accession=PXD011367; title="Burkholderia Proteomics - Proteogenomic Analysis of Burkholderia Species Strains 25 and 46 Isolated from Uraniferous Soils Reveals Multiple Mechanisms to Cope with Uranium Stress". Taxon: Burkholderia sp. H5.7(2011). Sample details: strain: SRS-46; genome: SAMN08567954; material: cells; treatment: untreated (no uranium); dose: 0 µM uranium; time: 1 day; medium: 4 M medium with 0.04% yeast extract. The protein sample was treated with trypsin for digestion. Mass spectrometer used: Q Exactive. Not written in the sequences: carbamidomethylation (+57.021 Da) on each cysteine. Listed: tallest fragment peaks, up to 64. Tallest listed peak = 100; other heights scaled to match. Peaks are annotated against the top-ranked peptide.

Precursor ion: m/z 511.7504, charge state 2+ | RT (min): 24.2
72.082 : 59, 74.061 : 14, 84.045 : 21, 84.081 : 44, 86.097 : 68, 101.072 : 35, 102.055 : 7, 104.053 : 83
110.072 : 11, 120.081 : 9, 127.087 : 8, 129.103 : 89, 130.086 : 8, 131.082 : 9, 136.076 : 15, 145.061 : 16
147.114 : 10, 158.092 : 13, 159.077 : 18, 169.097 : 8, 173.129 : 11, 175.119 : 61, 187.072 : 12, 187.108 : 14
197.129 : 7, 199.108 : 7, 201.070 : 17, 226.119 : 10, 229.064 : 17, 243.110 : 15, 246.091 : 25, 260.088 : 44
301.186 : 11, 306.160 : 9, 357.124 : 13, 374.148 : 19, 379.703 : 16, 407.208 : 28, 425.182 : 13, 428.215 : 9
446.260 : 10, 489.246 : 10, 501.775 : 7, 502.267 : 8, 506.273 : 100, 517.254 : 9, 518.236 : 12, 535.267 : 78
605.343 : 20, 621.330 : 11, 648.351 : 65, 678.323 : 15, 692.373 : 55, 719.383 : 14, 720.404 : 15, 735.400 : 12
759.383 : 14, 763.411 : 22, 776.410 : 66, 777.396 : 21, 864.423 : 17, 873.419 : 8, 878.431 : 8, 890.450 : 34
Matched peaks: 72.082 -> imm V; 136.076 -> imm Y; 145.061 -> b2; 158.092 -> y1-NH3; 175.119 -> y1; 260.088 -> b3; 489.246 -> y4-NH3; 506.273 -> y4; 605.343 -> y5; 692.373 -> y6; 763.411 -> y7; 878.431 -> y8
Possible peptides: {"SGDASVPAYR": 0.98}
Mods: none
Formula: C43H67N13O16
Calculated mass: 1021.4829 Da
Precursor error: +3.3 ppm
Bonds covered: 6 of 9
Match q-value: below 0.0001
Observed mass: 1021.486 Da
Stretches of unproven order: S1-G2, P7-Y9
Probably mixed in: MNQIQTMR (2+, m/z 511.25): 246.091 -> b2; 306.160 -> y2; 374.148 -> b3; 407.208 -> y3; 535.267 -> y4; 648.351 -> y5; 776.410 -> y6; 890.450 -> y7